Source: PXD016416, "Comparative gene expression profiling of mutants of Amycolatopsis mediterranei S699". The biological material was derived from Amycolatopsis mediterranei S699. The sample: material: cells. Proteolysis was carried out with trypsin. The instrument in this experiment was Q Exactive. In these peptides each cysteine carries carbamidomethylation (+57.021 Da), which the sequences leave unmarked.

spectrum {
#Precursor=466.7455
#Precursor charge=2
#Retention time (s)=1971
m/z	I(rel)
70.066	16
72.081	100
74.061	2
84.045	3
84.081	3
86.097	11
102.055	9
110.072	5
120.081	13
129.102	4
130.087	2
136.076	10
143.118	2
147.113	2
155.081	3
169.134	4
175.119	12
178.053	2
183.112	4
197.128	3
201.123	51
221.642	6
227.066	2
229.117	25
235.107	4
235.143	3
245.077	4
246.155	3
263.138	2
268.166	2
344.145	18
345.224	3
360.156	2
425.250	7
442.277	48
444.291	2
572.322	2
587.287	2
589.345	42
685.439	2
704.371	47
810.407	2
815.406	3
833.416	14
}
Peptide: VEDFPVAR [99%]
Mods: none; Bonds covered: 7 of 7; Protein: Aminotransferase (RAM_01055, A0A9R0NQF5); Organism: Amycolatopsis mediterranei; Residues the ladder does not order: none
Peak labels: [(72.081, "imm. V"), (201.123, "a2"), (442.277, "y4"), (704.371, "y6"), (589.345, "y5"), (229.117, "b2"), (344.145, "b3"), (70.066, "imm. P"), (833.416, "y7"), (120.081, "imm. F"), (175.119, "y1"), (102.055, "imm. E"), (425.250, "y4-17"), (221.642, "y4^2"), (245.077, "internal ED"), (169.134, "internal PV-28"), (246.155, "y2"), (197.128, "internal PV"), (815.406, "y7-18"), (84.045, "imm. E-18"), (345.224, "y3"), (572.322, "y5-17"), (268.166, "internal PVA"), (227.066, "internal ED-18"), (360.156, "internal DFP")]